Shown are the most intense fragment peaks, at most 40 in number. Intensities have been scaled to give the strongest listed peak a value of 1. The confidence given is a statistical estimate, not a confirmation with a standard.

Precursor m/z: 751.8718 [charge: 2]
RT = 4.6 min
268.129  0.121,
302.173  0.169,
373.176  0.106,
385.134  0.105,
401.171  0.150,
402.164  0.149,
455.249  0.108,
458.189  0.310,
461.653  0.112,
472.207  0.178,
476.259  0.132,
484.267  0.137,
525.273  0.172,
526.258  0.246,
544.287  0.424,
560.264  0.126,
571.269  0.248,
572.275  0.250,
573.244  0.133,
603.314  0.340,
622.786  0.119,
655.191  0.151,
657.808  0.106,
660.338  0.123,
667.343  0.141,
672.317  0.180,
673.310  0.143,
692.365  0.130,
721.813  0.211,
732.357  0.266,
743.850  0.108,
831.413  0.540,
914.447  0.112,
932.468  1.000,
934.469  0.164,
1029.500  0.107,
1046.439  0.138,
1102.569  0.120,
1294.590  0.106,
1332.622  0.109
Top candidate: AVDDGITVEQAQEK (prob. 0.99)
Chemical formula: C62H103N17O26
Calculated monoisotopic mass: 1501.7260 Da
Precursor mass error: +2.0 ppm
Backbone bonds with an ion: 7 of 13
Protein match: ACB domain-containing protein (CHGG_03886, Q2H2W0)
Protein positions: 60-73
Precursor neutral mass: 1501.729 Da
Order not shown by the fragments: A1-V2, Q10-K14
Interpreted peaks: {"b3-H2O": 268.129, "b4": 401.171, "b5": 458.189, "b6": 571.269, "y5": 603.314, "y12-H2O++": 657.808, "b7": 672.317, "y6": 732.357, "y7": 831.413, "y8-H2O": 914.447, "y8": 932.468, "y10": 1102.569, "y12": 1332.622}

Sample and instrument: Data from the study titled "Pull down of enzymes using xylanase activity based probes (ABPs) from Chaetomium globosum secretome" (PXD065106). The origin of the sample is Chaetomium globosum. The sample: material: secretome; medium: Mandels medium with 10 g/L arabinoxylan; extract: streptavidin bead pull-down, tryptic digest. The enzyme used for digestion was trypsin. MS/MS acquired on timsTOF HT.